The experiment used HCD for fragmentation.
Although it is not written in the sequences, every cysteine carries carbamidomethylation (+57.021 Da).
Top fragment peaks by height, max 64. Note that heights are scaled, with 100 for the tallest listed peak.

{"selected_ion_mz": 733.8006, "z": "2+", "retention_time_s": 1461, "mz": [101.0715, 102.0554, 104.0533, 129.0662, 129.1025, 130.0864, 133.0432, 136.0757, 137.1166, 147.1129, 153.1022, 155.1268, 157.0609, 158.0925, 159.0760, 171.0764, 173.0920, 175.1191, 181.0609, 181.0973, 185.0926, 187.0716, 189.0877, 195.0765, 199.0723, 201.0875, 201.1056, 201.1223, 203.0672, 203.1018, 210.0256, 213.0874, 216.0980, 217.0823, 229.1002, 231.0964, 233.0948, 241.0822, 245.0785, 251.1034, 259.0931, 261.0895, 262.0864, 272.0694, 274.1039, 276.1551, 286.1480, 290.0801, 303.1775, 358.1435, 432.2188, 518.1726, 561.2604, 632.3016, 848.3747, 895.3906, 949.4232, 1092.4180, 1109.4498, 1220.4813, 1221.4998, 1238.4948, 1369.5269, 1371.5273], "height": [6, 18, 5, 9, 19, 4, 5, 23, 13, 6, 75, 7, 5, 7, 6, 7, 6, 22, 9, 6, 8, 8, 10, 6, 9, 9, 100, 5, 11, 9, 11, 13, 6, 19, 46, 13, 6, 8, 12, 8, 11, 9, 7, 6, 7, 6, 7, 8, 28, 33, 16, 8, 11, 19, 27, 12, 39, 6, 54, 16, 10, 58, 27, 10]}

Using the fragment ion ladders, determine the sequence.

Precursor neutral mass is 1465.587 Da (m/z 733.8006, charge state 2+).

In the y series, reading runs from the C-terminus and begins at water plus a proton (19.018):
y1 175.1191: +156.1013 = R
y2 303.1775: +128.0584 = Q
y3 432.2188: +129.0413 = E
y4 561.2604: +129.0416 = E
y5 632.3016: +71.0412 = A
y7 848.3747: +216.0731 = possibly D + T, or E + S
y8 949.4232: +101.0485 = T
y9 1109.4498: +160.0266 = C(+57.02)
y10 1238.4948: +129.0450 = E
y11 1369.5269: +131.0321 = M
From the last y ion to the whole peptide (MH+): 97.07 = P

The b ladder begins at 1.007 (a proton) and is read from the N-terminus:
b2 229.1002: +228.0929 = possibly D + L/I, or E + V, or M + P, or N + N
b3 358.1435: +129.0433 = E
b4 518.1726: +160.0291 = C(+57.02)

Result: PMECT[216.0731 Da]AEEQR, incomplete where a mass is shown.

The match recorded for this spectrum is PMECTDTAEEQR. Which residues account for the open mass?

DT weighs 216.075, for the gap of 216.0731.
The whole peptide comes to 1465.581 Da, against 1465.587 measured.

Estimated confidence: 99%
Peak identities:
175.1191	y1+
303.1775	y2+
432.2188	y3+
561.2604	y4+
632.3016	y5+
848.3747	y7+
949.4232	y8+
1109.4498	y9+
1238.4948	y10+
1369.5269	y11+
229.1002	b2+
358.1435	b3+
518.1726	b4+
158.0925	y1-NH3+
286.1480	y2-NH3+
1092.4180	y9-NH3+
1220.4813	y10-H2O+
201.1056	a2+
173.0920	internal TA
189.0877	internal TD-CO
199.0723	internal TD-H2O
201.0875	internal AE
217.0823	internal TD
231.0964	internal EE-CO
233.0948	internal ME-CO
241.0822	internal EE-H2O
259.0931	internal EE
261.0895	internal ME
262.0864	internal CT
272.0694	internal EC-H2O
290.0801	internal EC
101.0715	immonium Q
102.0554	immonium E
104.0533	immonium M
133.0432	immonium C(cam)